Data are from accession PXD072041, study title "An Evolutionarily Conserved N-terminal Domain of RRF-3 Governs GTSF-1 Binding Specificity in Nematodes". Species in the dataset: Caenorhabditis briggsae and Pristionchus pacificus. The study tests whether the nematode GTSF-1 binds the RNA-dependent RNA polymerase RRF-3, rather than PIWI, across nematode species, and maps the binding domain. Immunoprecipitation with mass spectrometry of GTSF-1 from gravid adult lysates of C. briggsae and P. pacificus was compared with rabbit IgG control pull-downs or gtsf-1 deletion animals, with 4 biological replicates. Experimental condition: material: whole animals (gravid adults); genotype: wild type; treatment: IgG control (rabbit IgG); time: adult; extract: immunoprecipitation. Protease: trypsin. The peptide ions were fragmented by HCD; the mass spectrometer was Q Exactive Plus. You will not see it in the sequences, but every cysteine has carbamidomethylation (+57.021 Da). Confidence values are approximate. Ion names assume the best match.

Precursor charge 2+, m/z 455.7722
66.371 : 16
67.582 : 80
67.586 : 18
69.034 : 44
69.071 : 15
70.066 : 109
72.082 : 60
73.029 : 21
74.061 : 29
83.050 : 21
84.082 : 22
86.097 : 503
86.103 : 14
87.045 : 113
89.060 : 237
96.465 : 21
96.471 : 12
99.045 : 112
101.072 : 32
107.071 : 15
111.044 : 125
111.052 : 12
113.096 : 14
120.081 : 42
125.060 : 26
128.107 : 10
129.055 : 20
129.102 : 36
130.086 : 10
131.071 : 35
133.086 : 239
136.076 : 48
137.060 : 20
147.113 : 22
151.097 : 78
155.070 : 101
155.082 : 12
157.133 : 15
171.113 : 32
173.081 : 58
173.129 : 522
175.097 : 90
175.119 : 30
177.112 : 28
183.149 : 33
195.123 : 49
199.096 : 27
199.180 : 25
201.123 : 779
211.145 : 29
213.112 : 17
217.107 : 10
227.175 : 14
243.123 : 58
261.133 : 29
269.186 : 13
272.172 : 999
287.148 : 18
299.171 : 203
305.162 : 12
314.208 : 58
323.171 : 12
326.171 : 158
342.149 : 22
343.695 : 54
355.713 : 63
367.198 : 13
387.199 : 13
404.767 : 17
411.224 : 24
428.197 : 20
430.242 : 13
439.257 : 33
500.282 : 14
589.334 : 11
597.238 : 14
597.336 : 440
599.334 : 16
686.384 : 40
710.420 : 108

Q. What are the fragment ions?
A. 175.119 is y1 +R | 272.172 is y2 +P | 387.199 is y3 +D | 500.282 is y4 +I | 597.336 is y5 +P | 299.171 is y5^2+ | 710.420 is y6 +I | 355.713 is y6^2+ | 201.123 is b2 +TV | 314.208 is b3 +I | 74.061 is a1 | 173.129 is a2 | 183.149 is internal IP-CO | 211.145 is internal IP | 326.171 is internal PID | 439.257 is internal IPID | 70.066 is immonium P | 72.082 is immonium V | 86.097 is immonium L/I

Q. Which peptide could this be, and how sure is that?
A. TVIPIDPR
Chance of being right: 98%

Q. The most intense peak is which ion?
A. It is y2 at m/z 272.172: the last 2 residues (PR), charge 1+.